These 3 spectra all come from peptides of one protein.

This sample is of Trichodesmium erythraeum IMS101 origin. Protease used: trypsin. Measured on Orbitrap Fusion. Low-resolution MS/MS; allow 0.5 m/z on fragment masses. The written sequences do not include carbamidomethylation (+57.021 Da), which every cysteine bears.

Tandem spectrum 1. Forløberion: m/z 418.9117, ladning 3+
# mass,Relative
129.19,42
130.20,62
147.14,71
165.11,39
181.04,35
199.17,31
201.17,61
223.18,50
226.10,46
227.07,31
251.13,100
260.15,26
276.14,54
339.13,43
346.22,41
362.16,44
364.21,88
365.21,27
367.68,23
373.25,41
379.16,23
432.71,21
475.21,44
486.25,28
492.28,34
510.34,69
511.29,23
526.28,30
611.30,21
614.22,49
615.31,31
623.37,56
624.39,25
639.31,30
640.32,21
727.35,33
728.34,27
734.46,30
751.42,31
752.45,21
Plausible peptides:
1) QDIFQIHLIK [99%]
Peak identities:
* 147.14 = y1
* 226.10 = b2-H2O
* 260.15 = y2
* 339.13 = b3-H2O
* 364.21 = b6-H2O^2+
* 367.68 = y6-NH3^2+ or y6-H2O^2+
* 373.25 = y3
* 432.71 = b7-H2O^2+
* 486.25 = b4-H2O
* 492.28 = y4-H2O
* 510.34 = y4
* 511.29 = y4 isotope
* 623.37 = y5
* 624.39 = y5 isotope
* 751.42 = y6

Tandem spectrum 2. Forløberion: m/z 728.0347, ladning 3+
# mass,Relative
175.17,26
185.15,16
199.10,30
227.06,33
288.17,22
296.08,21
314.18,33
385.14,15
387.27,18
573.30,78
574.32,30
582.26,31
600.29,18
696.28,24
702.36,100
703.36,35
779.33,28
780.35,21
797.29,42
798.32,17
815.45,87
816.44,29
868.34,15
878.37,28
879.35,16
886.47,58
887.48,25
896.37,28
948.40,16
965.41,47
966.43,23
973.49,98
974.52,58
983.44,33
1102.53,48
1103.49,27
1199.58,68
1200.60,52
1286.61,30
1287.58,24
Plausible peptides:
1) NTTQHNTVSPESAIEWVIR [99%]
Peak identities:
* 175.17 = y1
* 288.17 = y2
* 387.27 = y3
* 573.30 = y4
* 574.32 = y4 isotope
* 582.26 = b5
* 600.29 = y10^2+
* 696.28 = b6
* 702.36 = y5
* 703.36 = y5 isotope
* 779.33 = b7-H2O
* 797.29 = b7
* 798.32 = b7 isotope
* 815.45 = y6
* 816.44 = y6 isotope
* 868.34 = a8
* 878.37 = b8-H2O
* 886.47 = y7
* 887.48 = y7 isotope
* 896.37 = b8
* 948.40 = b17^2+
* 965.41 = b9-H2O
* 966.43 = b9-H2O isotope
* 973.49 = y8
* 974.52 = y8 isotope
* 983.44 = b9
* 1102.53 = y9
* 1103.49 = y9 isotope
* 1199.58 = y10
* 1200.60 = y10 isotope
* 1286.61 = y11
* 1287.58 = y11 isotope

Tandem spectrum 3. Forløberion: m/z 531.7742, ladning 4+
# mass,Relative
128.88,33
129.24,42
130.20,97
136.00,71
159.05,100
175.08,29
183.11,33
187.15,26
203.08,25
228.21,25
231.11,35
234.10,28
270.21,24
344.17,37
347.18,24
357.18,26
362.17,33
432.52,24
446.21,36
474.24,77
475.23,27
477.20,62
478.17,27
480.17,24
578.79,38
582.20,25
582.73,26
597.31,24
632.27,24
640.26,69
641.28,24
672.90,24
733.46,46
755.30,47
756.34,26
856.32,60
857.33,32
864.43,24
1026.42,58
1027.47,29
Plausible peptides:
1) KVFVWTVTHGITDYDQSK [99%]
Peak identities:
* 136.00 = Imm-Y
* 159.05 = Imm-W
* 228.21 = b2
* 234.10 = y2
* 347.18 = a3
* 357.18 = b3-H2O
* 362.17 = y3
* 474.24 = b4
* 475.23 = b4 isotope
* 477.20 = y4
* 478.17 = y4 isotope
* 578.79 = b10^2+
* 582.73 = y10^2+
* 640.26 = y5
* 641.28 = y5 isotope
* 755.30 = y6
* 756.34 = y6 isotope
* 856.32 = y7
* 857.33 = y7 isotope
* 1026.42 = y9
* 1027.47 = y9 isotope

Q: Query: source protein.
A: Uncharacterized AAA domain-containing protein ycf46 (Tery_1047, Q117A5).

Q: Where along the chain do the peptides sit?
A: KVFVWTVTHGITDYDQSK (41-58), NTTQHNTVSPESAIEWVIR (59-77), QDIFQIHLIK (405-414).

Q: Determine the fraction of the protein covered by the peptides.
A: 47 of 506 residues covered (9%).